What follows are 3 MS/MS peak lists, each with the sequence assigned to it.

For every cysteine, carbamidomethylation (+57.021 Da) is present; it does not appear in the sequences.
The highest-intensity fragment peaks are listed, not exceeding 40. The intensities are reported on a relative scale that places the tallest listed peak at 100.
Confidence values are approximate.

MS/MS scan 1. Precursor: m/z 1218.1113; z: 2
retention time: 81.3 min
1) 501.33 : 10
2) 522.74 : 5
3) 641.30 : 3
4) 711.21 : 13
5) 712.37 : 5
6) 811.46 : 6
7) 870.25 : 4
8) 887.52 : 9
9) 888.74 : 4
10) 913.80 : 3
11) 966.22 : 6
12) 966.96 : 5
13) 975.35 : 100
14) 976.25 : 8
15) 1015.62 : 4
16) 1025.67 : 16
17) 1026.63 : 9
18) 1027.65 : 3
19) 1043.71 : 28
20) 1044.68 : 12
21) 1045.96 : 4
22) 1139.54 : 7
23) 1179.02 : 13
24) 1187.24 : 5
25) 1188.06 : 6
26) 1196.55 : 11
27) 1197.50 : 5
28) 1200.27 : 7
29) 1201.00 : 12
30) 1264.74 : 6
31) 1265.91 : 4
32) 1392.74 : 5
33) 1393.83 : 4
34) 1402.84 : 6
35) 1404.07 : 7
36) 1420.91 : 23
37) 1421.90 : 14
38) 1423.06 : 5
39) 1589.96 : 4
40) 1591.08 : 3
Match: GTGGVDTAAVADVYDISNIDRIGR
Match confidence: fairly confident, 90%
Matched intensity: 66%; Source protein: Creatine kinase S-type, mitochondrial (Ckmt2, Q6P8J7); Position in protein: 355-378
Interpreted peaks: 501.33 y4, 641.30 b8-H2O, 711.21 y12(2+), 811.46 b10-H2O, 966.22 y18-H2O(2+), 975.35 y18(2+), 1015.62 b12, 1025.67 y9-H2O, 1026.63 y9-H2O 13C, 1043.71 y9, 1044.68 y9 13C, 1392.74 b15, 1393.83 b15 13C, 1402.84 y12-H2O, 1420.91 y12, 1421.90 y12 13C, 1589.96 y14-NH3, 1591.08 y14-NH3 13C

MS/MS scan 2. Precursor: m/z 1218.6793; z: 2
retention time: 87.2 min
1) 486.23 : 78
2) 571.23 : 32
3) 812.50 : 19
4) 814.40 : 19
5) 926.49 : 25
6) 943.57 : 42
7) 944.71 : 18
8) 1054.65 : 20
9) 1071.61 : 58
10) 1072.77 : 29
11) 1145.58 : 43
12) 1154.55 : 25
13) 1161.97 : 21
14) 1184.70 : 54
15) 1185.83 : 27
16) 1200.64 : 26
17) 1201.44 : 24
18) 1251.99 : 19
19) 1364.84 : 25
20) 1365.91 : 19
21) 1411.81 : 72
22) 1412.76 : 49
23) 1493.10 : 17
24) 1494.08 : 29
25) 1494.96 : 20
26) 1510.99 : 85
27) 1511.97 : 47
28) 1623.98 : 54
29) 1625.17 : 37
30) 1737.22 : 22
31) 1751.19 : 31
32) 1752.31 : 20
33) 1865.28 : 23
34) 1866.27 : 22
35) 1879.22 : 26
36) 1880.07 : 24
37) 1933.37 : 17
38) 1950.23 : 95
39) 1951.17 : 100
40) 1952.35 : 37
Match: [Acetyl]-ATLKDQLIVDLLKEEQAPQNK
Match confidence: fairly confident, 90%
Matched intensity: 39%; Source protein: L-lactate dehydrogenase (Ldha, Q3THB4); Position in protein: 2-22
Interpreted peaks: 486.23 y4, 571.23 b5, 812.50 b7, 814.40 y7, 926.49 y8-NH3, 943.57 y8, 944.71 y8 13C, 1054.65 y9-NH3, 1071.61 y9, 1072.77 y9 13C, 1145.58 b20(2+), 1184.70 y10, 1185.83 y10 13C, 1412.76 y12, 1494.08 b13, 1494.96 b13 13C

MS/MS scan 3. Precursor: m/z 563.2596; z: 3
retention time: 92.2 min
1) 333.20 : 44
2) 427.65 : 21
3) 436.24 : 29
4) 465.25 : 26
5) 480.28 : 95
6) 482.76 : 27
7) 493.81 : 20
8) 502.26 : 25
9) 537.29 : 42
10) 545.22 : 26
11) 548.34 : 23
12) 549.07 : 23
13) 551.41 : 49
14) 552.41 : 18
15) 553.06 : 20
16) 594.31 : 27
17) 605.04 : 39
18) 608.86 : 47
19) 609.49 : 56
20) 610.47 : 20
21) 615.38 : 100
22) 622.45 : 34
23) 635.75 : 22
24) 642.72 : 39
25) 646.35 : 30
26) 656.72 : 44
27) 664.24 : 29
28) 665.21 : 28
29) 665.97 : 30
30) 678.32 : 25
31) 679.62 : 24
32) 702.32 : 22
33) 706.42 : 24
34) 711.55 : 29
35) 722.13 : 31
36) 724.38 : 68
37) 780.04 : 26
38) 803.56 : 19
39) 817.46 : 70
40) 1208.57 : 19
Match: ICDLLSDFDEFSAR
Match confidence: confident, 99%
Matched intensity: 54%; Source protein: Adenylosuccinate synthetase isozyme 1 (Adss1, P28650); Position in protein: 182-195
Interpreted peaks: 333.20 y3, 436.24 y7(2+), 480.28 y4, 482.76 b8(2+), 493.81 y8(2+), 502.26 b4, 537.29 y9(2+), 605.04 b10(2+), 609.49 y5, 610.47 y5 13C, 615.38 b5, 678.32 b11(2+), 702.32 b6, 706.42 y6-H2O, 722.13 b12(2+), 724.38 y6, 817.46 b7, 1208.57 b10

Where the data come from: Biological source: Mus musculus. Peptides were produced with trypsin as the protease. These are CID spectra acquired on LTQ Orbitrap Elite. Fragment m/z values are accurate only to about 0.5.